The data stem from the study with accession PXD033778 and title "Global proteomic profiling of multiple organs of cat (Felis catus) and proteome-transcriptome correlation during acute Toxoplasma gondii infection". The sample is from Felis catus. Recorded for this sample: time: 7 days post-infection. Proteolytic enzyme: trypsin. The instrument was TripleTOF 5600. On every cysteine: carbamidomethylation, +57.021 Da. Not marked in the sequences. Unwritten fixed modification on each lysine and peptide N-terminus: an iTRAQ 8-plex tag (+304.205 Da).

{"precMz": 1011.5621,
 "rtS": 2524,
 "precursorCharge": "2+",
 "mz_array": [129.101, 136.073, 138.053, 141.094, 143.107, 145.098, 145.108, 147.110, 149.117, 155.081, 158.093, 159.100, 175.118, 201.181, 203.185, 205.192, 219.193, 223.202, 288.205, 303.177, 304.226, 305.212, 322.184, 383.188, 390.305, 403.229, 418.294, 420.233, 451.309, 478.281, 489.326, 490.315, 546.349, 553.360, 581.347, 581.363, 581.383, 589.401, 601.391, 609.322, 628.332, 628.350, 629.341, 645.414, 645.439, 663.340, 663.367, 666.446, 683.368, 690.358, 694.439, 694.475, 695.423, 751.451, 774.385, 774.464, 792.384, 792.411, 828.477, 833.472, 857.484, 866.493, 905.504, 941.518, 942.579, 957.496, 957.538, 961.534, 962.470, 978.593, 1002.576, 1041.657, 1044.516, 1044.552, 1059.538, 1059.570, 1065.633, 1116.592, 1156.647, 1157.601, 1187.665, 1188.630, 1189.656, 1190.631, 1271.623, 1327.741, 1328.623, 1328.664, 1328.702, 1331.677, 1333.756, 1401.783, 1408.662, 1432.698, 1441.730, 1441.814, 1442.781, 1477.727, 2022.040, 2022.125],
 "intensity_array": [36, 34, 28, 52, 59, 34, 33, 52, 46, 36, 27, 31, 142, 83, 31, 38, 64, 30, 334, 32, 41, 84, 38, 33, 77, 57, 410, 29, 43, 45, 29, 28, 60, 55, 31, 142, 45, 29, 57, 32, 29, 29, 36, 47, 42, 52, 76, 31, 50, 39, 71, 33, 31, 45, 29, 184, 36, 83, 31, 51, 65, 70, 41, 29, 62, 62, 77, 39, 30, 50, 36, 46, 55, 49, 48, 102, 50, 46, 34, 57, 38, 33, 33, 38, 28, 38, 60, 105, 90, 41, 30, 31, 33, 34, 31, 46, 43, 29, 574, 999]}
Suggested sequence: LYIGNLSPAVTADDLR (confident, 99%)
Calculated monoisotopic mass: 2021.1100 Da
Error: -0.2 ppm
Bond coverage: 10 of 15
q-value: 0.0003
Species: Felis catus
Order not fixed by the main ion series: P8-D13
Labelled peaks: imm. Y 136.073; y1-NH3 158.093; y1 175.118; y2 288.205; whole tag 305.212; a1 390.305; y3 403.229; b1 418.294; a2 553.360; b2 581.363; a3 666.446; b3 694.439; b4 751.451; y9 957.496; b6 978.593; precursor-H2O++ 1002.576; y10 1044.516; b7 1065.633; y11 1157.601; y13 1328.664; y14 1441.730